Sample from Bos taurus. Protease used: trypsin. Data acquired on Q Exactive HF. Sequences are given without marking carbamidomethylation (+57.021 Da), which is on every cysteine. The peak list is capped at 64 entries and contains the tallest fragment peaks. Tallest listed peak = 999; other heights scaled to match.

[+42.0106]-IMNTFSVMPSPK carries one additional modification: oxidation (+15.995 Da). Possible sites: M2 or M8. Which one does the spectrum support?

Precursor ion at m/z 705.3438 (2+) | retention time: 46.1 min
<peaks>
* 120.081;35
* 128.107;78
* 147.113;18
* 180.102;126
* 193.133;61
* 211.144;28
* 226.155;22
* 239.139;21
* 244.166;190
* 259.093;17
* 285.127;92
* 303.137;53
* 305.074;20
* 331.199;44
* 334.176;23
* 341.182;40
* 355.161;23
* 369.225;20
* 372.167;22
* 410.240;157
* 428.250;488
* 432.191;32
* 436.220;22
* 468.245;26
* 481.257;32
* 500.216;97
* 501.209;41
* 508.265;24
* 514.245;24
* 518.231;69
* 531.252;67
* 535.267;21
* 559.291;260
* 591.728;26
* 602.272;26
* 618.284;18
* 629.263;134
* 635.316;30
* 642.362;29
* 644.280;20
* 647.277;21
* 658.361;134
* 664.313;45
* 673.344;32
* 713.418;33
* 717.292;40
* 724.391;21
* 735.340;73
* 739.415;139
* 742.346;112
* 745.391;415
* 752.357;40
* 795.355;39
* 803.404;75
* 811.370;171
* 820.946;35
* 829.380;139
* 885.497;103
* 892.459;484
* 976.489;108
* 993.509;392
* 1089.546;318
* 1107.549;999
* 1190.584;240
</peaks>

Checked against y7 at 745.391, y8 at 892.459 and y10 at 1107.549: M2 fits, no fit for M8. It is on M2, making the peptide [+42.0106]-IM[+15.9949]NTFSVMPSPK.

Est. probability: 0.85
Fragment assignments: 1107.549 (y10); 428.250 (y4); 892.459 (y8); 745.391 (y7); 993.509 (y9); 1089.546 (y10-H2O); 559.291 (y5); 1190.584 (y11-CH4SO); 244.166 (y2); 410.240 (y4-H2O); 658.361 (y6); 976.489 (y9-NH3); 500.216 (b4-H2O); 285.127 (b2-H2O); 128.107 (a1); 518.231 (b4); 303.137 (b2); 331.199 (y3); 120.081 (imm(F)); 673.344 (precursor-CH4SO++); 334.176 (internal-FSV); 226.155 (y2-H2O); 239.139 (b2-CH4SO); 147.113 (y1)